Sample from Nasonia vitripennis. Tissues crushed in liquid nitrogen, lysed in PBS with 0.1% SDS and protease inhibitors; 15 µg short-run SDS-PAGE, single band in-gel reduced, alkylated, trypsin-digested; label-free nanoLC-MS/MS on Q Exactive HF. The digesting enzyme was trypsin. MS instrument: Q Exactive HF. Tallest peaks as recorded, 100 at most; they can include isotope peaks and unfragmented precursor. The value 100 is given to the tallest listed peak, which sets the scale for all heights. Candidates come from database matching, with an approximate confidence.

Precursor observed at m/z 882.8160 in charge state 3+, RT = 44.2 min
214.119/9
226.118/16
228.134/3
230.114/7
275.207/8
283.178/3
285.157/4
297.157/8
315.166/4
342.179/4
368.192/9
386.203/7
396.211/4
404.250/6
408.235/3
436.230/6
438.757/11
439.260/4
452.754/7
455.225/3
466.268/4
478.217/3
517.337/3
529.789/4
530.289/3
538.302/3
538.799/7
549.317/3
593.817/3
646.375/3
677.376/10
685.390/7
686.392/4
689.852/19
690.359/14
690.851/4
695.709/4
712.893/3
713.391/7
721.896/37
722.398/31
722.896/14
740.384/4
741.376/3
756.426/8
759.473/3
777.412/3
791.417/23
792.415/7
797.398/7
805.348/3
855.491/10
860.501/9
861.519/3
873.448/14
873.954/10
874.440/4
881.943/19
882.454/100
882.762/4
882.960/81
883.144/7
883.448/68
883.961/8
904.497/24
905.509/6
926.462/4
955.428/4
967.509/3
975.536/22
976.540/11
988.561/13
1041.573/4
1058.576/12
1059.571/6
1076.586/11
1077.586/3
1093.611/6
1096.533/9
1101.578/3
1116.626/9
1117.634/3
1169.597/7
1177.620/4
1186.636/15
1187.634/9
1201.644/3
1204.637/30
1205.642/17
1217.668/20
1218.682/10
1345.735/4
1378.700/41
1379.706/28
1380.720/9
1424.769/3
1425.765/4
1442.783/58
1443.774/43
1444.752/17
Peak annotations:
mz,ion
275.207,y2
404.250,y3
517.337,y4
646.375,y5
759.473,y6
860.501,y7
988.561,y8
1116.626,y9
1217.668,y10
1345.735,y11
1442.783,y12
721.896,y12(2+)
228.134,b2
436.230,b4
549.317,b5
677.376,b6
791.417,b7
396.211,b7(2+)
904.497,b8
452.754,b8(2+)
975.536,b9
1076.586,b10
538.799,b10(2+)
1204.637,b11
1186.636,b21(2+)
1424.769,y12-18
1425.765,y12-17
712.893,y12-18(2+)
713.391,y12-17(2+)
777.412,y13-17(2+)
1201.644,y21-17(2+)
1058.576,b10-18
529.789,b10-18(2+)
593.817,b11-18(2+)
1177.620,b21-18(2+)
408.235,a4
226.118,QP internal
230.114,TQ internal
455.225,TQPQ internal
530.289,b10-18(2+) 13C
722.398,y12(2+) 13C
722.896,y12(2+) 13C2
792.415,b7 13C
976.540,b9 13C
1059.571,b10-18 13C
1077.586,b10 13C
1117.634,y9 13C
1205.642,b11 13C
Sequence: LNAHLQNIATQPQTQQTIEIEKK (99%)
PTMs: none
Elemental formula: C114H192N34O38
Species: Nasonia vitripennis
Another precursor seems to contribute: AAAATPGKEAVAMETFAK (2+), giving b3 214.119, b4 285.157, b5 386.203, y4 466.268, y10 1096.533, b13 1169.597, y13 1378.700